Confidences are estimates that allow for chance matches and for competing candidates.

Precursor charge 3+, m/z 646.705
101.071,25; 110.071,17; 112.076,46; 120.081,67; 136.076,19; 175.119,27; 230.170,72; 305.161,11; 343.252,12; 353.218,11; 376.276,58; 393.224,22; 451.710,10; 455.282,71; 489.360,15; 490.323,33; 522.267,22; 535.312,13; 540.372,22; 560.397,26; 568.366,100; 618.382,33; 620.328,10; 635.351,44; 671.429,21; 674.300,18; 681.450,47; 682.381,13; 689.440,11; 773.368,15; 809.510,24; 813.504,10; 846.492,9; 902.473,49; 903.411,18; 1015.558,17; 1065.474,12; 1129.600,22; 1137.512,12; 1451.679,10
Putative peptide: (+229.16)-PQLLQNIN(-17.03)GIIEAFR
Posterior probability: 0.70
Lower-ranked matches: other (0.30)
Neutral mass: 1937.093 Da
Assigned peaks:
m/z 175.119: y1
m/z 393.224: y3
m/z 522.267: y4
m/z 635.351: y5
m/z 902.473: y8
m/z 1015.558: y9
m/z 1129.600: y10
m/z 455.282: b2
m/z 568.366: b3
m/z 681.450: b4
m/z 809.510: b5
m/z 305.161: y2-NH3
m/z 620.328: y11-H2O 2+
m/z 540.372: a3
m/z 101.071: immonium Q
m/z 120.081: immonium F
m/z 230.170: tag ion

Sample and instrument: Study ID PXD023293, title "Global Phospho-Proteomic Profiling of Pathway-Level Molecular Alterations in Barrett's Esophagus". This sample is of Homo sapiens origin. Sample conditions: material: esophageal biopsy; multiplexed: Barrett's esophagus, paired adjacent normal and non-Barrett's control biopsies. Digested with trypsin. These spectra were measured on Q Exactive HF-X. The software merged each recognised isotope cluster into one peak at charge 1.